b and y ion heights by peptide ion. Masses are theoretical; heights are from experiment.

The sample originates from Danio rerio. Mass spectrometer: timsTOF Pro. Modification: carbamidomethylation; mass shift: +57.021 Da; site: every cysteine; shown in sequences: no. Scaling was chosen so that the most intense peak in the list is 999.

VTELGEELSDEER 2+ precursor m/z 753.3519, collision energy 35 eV
[443.250,999][b4]  [1063.454,983][y9]  [330.166,753][b3]
[548.231,707][y4]  [748.347,692][y6]  [304.162,584][y2]
[1073.500,584][b10]  [433.204,476][y3]  [1176.538,461][y10]
[500.271,415][b5]  [635.263,415][y5]  [877.390,353][y7]
[758.357,307][b7]  [1006.432,246][y8]  [871.441,138][b8]

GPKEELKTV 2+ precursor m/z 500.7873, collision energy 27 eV
[654.346,999][b6]  [782.441,391][b7]  [846.493,330][y7]
[718.398,268][y6]  [883.488,268][b8]  [283.176,247][b3]
[412.219,247][b4]  [460.313,237][y4]  [347.229,113][y3]
[541.262,93][b5]  [589.356,93][y5]

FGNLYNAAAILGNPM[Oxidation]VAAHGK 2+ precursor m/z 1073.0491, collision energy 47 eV
[595.287,999][b5]  [412.230,551][y4]  [851.405,551][b8]
[826.424,417][y8]  [341.193,385][y3]  [432.224,378][b4]
[1294.694,322][y13]  [940.467,315][y9]  [1223.656,307][y12]
[582.336,283][y6]  [922.442,283][b9]  [1436.768,268][y15]
[780.367,260][b7]  [1205.631,189][b12]  [483.267,165][y5]
[1035.526,150][b10]  [1110.572,110][y11]  [1148.610,79][b11]
[319.140,71][b3]  [709.330,71][b6]  [997.488,71][y10]

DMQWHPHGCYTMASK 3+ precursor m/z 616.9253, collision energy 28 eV
[801.851,999][y13^2]  [436.222,550][y4]  [1054.444,459][y9]
[375.133,428][b3]  [561.213,428][b4]  [737.821,377][y12^2]
[576.252,367][y10^2]  [700.333,296][y6]  [575.221,285][b9^2]
[707.277,194][b11^2]  [1151.497,194][y10]  [989.405,133][b8]
[1149.435,122][b9]  [698.271,102][b5]  [917.386,102][y8]
[644.782,92][y11^2]

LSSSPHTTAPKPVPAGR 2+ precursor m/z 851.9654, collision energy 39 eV
[596.352,999][y6]  [821.499,930][y8]  [609.299,846][b6]
[882.432,846][b9]  [1107.579,638][b11]  [811.394,624][b8]
[400.230,597][y4]  [472.240,569][b5]  [375.187,472][b4]
[499.299,291][y5]  [710.347,291][b7]  [1094.632,153][y11]
[892.536,125][y9]  [993.584,125][y10]

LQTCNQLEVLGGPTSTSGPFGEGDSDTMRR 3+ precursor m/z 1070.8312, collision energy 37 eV
[712.815,999][y13^2]  [562.243,698][y10^2]  [242.150,462][b2]
[756.331,452][y14^2]  [1062.984,434][y21^2]  [1485.172,424][y28^2]
[745.330,386][b6]  [1112.519,386][y22^2]  [1066.458,349][y9]
[1177.040,302][y23^2]  [1006.442,283][y20^2]  [1313.652,254][b12]
[977.932,207][y19^2]  [343.198,122][b3]  [1256.630,113][b11]

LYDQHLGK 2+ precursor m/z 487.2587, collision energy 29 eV
[697.363,999][y6]  [657.299,313][b5]  [454.277,237][y4]
[582.336,213][y5]  [860.426,184][y7]  [317.218,158][y3]
[204.134,118][y2]  [520.240,98][b4]  [277.155,84][b2]
[827.405,82][b7]  [392.182,69][b3]  [770.383,38][b6]

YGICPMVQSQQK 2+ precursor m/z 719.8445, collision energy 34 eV
[494.207,999][b4]  [945.482,879][y8]  [717.389,637][y6]
[490.262,589][y4]  [618.321,550][y5]  [334.176,512][b3]
[275.171,502][y2]  [221.092,430][b2]  [1105.513,265][y9]
[848.429,222][y7]  [1164.518,212][b10]  [591.260,130][b5]
[821.368,106][b7]  [1036.459,101][b9]  [949.427,68][b8]
[403.230,63][y3]  [722.300,48][b6]  [1218.597,48][y10]

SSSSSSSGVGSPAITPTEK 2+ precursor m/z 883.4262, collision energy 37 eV
[349.135,999][b4]  [474.256,929][y4]  [575.304,859][y5]
[377.203,824][y3]  [766.321,754][b9]  [910.375,719][b11]
[1099.599,701][y11]  [610.231,666][b7]  [1078.465,666][b13]
[523.199,631][b6]  [667.253,456][b8]  [856.477,456][y8]
[688.388,421][y6]  [943.509,158][y9]  [1000.531,158][y10]
[1417.717,158][y15]

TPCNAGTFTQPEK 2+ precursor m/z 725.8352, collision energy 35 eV
[373.208,999][y3]  [544.218,484][b5]  [907.452,277][y8]
[473.181,247][b4]  [850.430,153][y7]  [501.267,120][y4]
[978.489,120][y9]  [702.288,102][b7]  [359.138,93][b3]
[601.240,72][b6]  [602.314,66][y5]  [276.155,63][y2]
[849.356,63][b8]  [1092.532,63][y10]  [950.404,60][b9]
[749.383,36][y6]  [1252.563,30][y11]  [1078.462,27][b10]

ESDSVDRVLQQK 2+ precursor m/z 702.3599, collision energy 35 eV
[275.171,999][y2]  [789.337,509][b7]  [888.406,490][b8]
[403.230,439][y3]  [419.141,388][b4]  [633.236,344][b6]
[217.082,331][b2]  [771.484,331][y6]  [886.510,305][y7]
[516.314,261][y4]  [1129.548,242][b10]  [332.109,229][b3]
[1001.490,216][b9]  [518.209,153][b5]  [1072.611,127][y9]
[615.382,121][y5]  [985.579,76][y8]  [1187.638,76][y10]
[1257.607,76][b11]

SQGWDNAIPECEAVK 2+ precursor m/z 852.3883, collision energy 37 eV
[832.387,999][y7]  [872.390,421][b8]  [945.471,403][y8]
[759.306,343][b7]  [273.119,307][b3]  [574.226,289][b5]
[459.199,265][b4]  [606.292,253][y5]  [1245.578,253][y11]
[446.261,205][y4]  [317.218,162][y3]  [216.098,144][b2]
[735.334,126][y6]  [1016.508,72][y9]  [688.269,66][b6]
[1130.551,54][y10]  [1488.679,54][y13]